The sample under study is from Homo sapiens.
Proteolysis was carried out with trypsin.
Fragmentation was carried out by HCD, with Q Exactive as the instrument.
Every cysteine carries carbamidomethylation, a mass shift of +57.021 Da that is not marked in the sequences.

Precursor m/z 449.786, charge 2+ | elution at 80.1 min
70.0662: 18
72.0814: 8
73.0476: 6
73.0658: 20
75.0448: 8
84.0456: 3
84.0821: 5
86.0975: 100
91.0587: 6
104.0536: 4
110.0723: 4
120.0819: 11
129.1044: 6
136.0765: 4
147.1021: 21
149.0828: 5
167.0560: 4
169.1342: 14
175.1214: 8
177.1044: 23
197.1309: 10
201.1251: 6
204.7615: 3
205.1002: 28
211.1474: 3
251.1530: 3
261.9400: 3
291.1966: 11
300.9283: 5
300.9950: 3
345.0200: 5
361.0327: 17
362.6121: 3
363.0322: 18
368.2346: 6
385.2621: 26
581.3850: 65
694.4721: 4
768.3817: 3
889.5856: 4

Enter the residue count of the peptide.
8 amino acid residues.

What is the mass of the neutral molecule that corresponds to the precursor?
It is 897.557 Da, since (m/z − 1.00728) × 2 gives that value.

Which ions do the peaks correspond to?
175.1214 (y1); 385.2621 (y3); 581.3850 (y5); 291.1966 (y5 2+); 694.4721 (y6); 205.1002 (b2); 368.2346 (y3-NH3); 177.1044 (a2); 169.1342 (int PV-CO); 197.1309 (int PV); 211.1474 (int LP); 70.0662 (imm. P); 72.0814 (imm. V); 86.0975 (imm. L/I); 120.0819 (imm. F)

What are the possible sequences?
GFLPVPLR, 0.95